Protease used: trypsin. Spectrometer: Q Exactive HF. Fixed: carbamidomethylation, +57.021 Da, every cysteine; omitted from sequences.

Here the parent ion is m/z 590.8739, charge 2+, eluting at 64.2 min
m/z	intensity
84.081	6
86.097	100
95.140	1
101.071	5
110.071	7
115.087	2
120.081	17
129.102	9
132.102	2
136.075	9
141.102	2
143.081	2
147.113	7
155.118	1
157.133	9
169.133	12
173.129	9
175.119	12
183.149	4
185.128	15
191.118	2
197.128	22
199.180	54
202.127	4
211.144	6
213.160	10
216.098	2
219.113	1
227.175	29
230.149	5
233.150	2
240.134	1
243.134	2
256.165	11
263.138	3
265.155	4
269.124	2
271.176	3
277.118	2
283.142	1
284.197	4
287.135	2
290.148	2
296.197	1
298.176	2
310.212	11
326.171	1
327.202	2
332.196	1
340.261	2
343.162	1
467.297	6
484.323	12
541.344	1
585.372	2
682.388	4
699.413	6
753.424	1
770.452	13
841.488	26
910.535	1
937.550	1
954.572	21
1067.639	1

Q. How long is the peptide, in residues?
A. 11 amino acid residues.

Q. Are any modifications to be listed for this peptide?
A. No modifications to list.

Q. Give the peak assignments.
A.
y(1)	175.12
y(4)	484.32
y(5)	585.37
y(6)	699.41
y(7)	770.45
y(8)	841.49
y(9)	954.57
b(2)	227.18
b(3)	340.26
y(2)-NH3	271.18
y(4)-NH3	467.30
y(6)-NH3	682.39
y(7)-NH3	753.42
y(9)-NH3	937.55
a(2)	199.18
int AA-CO	115.09
int AA	143.08
int IA-CO	157.13
int PV-CO	169.13
int IA	185.13
int PV	197.13
int VL	213.16
int NT	216.10
int IAA	256.17
int ANT-H2O	269.12
int ANT	287.14
int TPV	298.18
int PVL	310.21
L/I immonium	86.10

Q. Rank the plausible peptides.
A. IIIAANTPVLR, probability 99%

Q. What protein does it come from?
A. Large ribosomal subunit protein eL30 (RPL30, P14120), residues 42 to 52.

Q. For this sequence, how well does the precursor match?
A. The m/z should be 590.8742 in theory, so the error is -0.6 ppm.

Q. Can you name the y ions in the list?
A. y1, y4, y5, y6, y7, y8 and y9.

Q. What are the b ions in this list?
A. b2 and b3.